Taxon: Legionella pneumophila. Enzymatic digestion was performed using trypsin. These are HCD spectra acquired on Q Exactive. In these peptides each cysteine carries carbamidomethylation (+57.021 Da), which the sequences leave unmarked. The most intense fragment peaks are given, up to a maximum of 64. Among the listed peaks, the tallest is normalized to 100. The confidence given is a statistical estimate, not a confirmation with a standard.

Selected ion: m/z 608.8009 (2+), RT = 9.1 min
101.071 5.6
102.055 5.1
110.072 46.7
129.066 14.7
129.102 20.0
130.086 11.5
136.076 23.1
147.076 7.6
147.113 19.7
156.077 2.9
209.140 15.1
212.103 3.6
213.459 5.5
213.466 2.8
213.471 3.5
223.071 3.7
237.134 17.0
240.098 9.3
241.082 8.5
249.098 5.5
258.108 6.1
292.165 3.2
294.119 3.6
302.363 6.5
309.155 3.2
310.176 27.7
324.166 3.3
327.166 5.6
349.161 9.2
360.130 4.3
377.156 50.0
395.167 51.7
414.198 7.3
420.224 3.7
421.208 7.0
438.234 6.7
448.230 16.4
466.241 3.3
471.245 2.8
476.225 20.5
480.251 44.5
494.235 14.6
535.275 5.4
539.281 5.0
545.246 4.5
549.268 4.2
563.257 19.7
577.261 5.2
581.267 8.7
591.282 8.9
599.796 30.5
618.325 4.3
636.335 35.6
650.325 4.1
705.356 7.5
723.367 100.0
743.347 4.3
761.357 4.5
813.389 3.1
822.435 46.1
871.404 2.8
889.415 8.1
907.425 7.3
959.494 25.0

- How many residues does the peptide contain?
  The peptide is 10 residues long.

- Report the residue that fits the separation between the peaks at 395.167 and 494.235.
  Peak-to-peak difference 99.068; matches valine (V), residue mass 99.068.

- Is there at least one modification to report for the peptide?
  None.

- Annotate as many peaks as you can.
  147.113 = y1 +K | 310.176 = y2 +Y | 438.234 = y3 +Q | 539.281 = y4 +T | 636.335 = y5 +P | 723.367 = y6 +S | 822.435 = y7 +V | 959.494 = y8 +H | 480.251 = y8 2+ | 258.108 = b2 +EQ | 395.167 = b3 +H | 494.235 = b4 +V | 581.267 = b5 +S | 907.425 = b8 +PTQ | 129.102 = y1-H2O | 130.086 = y1-NH3 | 292.165 = y2-H2O | 420.224 = y3-H2O | 421.208 = y3-NH3 | 618.325 = y5-H2O | 705.356 = y6-H2O | 471.245 = y8-H2O 2+ | 535.275 = y9-H2O 2+ | 240.098 = b2-H2O | 241.082 = b2-NH3 | 377.156 = b3-H2O | 476.225 = b4-H2O | 563.257 = b5-H2O | 761.357 = b7-H2O | 889.415 = b8-H2O | 102.055 = a1 | 466.241 = a4 | 599.796 = precursor-H2O 2+ | 209.140 = internal HV-CO | 237.134 = internal HV | 309.155 = internal PTQ-H2O | 324.166 = internal HVS | 327.166 = internal PTQ | 414.198 = internal SPTQ | 101.071 = imm(Q) | 110.072 = imm(H) | 136.076 = imm(Y)

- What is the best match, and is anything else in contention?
  EQHVSPTQYK
ID confidence: very strong